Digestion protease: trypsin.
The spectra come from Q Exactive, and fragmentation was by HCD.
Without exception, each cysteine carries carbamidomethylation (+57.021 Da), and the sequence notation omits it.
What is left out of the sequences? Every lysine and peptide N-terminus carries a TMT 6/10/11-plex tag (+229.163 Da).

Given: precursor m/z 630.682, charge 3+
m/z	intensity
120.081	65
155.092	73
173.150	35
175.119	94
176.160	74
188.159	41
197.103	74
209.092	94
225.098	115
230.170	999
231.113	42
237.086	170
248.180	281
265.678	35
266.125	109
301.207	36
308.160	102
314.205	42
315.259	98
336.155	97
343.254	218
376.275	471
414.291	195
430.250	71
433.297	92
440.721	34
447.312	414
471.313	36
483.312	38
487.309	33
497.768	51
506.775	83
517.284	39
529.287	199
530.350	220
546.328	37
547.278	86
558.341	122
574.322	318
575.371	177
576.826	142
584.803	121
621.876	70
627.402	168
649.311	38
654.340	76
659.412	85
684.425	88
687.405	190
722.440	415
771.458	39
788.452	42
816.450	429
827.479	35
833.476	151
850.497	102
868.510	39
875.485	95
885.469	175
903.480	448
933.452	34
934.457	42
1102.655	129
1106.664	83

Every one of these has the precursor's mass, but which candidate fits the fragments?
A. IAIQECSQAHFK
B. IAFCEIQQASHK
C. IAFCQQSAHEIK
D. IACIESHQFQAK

(D)

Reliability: very strong
What each peak is: 230.170 is intact tag | 376.275 is y1 | 903.480 is b6 | 816.450 is b5 | 722.440 is y4 | 447.312 is y2 | 574.322 is b3 | 343.254 is b1 | 529.287 is y7-NH3++ | 414.291 is b2 | 687.405 is b4 | 575.371 is y3 | 885.469 is b6-H2O | 833.476 is y5-NH3 | 558.341 is y3-NH3 | 584.803 is b8++ | 225.098 is internal-SH | 266.125 is internal-HQ | 850.497 is y5 | 315.259 is a1 | 875.485 is a6 | 659.412 is a4 | 197.103 is internal-SH-CO | 120.081 is F immonium | 788.452 is a5 | 546.328 is a3